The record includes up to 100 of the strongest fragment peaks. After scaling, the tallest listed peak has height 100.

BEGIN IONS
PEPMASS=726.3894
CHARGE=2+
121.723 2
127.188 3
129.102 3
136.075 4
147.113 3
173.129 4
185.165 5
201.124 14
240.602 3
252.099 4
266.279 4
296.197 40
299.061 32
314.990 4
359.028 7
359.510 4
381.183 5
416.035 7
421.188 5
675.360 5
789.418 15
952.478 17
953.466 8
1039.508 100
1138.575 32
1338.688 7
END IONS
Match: LSLVSYNTEQGIK
Probability: 99%
Modified residues: none
Theoretical neutral mass: 1450.7668 Da
Error: -1.7 ppm
Share of listed intensity explained: 72%
Cleavages seen: 8 of 12
From protein: Glutamyl-tRNA(Gln) amidotransferase subunit C, mitochondrial (LOC113492165, A0A7E5VAJ9)
Order not shown by the fragments: T8-I12
Fragment annotation:
* 1039.508 = y9
* 296.197 = b3-H2O
* 1138.575 = y10
* 952.478 = y8
* 789.418 = y7
* 201.124 = b2
* 1338.688 = y12
* 675.360 = y6
* 173.129 = a2
* 136.075 = immonium Y
* 147.113 = y1
* 129.102 = y1-H2O

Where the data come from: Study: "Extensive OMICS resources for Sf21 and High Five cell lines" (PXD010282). The study's record names Spodoptera frugiperda and Trichoplusia ni. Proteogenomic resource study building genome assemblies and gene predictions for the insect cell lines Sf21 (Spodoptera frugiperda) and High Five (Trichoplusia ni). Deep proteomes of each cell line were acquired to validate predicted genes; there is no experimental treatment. Protein cleavage by trypsin. Multiply charged fragments may be listed at their singly charged m/z, since the data were charge-deconvoluted.